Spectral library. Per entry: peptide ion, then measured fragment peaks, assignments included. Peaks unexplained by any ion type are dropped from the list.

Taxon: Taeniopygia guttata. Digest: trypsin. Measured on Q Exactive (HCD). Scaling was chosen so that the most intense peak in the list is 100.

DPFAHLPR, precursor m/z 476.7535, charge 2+
70.066 37 imm. P
86.097 100 imm. L/I
88.040 4 a1
110.071 18 imm. H
112.087 4 imm. R-NH3
120.081 20 imm. F
158.092 3 y1-NH3
175.119 18 y1
183.149 3 LP-CO internal
185.092 5 a2
211.143 2 LP internal
213.086 4 b2
272.171 3 y2
385.254 3 y3
419.238 2 y7++
522.314 3 y4
593.354 6 y5
740.419 3 y6
How sure: 99%

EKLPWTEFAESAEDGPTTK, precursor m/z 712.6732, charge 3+
147.113 70 y1
159.091 100 imm. W
240.134 40 b2-H2O
248.160 18 y2
258.143 40 b2
353.216 18 b3-H2O
371.228 22 b3
503.284 89 y5
618.309 62 y6
747.351 53 y7
818.382 20 y8
905.424 82 y9
1034.460 49 y10
1105.494 17 y11
How sure: 99%

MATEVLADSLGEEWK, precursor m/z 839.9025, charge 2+
129.102 58 y1-H2O
130.087 51 y1-NH3
147.112 70 y1
159.092 28 imm. W
175.090 43 a2
203.085 28 b2
284.124 10 ATE-H2O internal
286.121 24 b3-H2O
302.135 10 ATE internal
304.132 28 b3
330.166 35 TEV internal
333.193 31 y2
415.163 32 b4-H2O
433.174 31 b4
462.232 10 y3
514.230 11 b5-H2O
532.238 11 b5
648.294 24 y5
761.384 10 y6
848.410 39 y7
963.441 54 y8
1034.476 100 y9
1147.565 87 y10
1246.627 38 y11
1375.680 11 y12
How sure: 99%

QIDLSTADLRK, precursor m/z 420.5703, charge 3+
88.040 16 imm. D
101.072 28 a1
129.102 63 y1-H2O
130.086 32 y1-NH3
147.113 47 y1
208.654 7 y3++
214.155 32 a2
224.139 12 b2-H2O
225.123 20 b2-NH3
301.683 6 y5++
303.215 7 y2
339.167 42 b3-H2O
340.152 16 b3-NH3
395.725 6 y7++
416.298 100 y3
452.250 29 b4-H2O
531.326 63 y4
539.284 13 b5-H2O
602.362 68 y5
703.413 36 y6
790.440 44 y7
How sure: 99%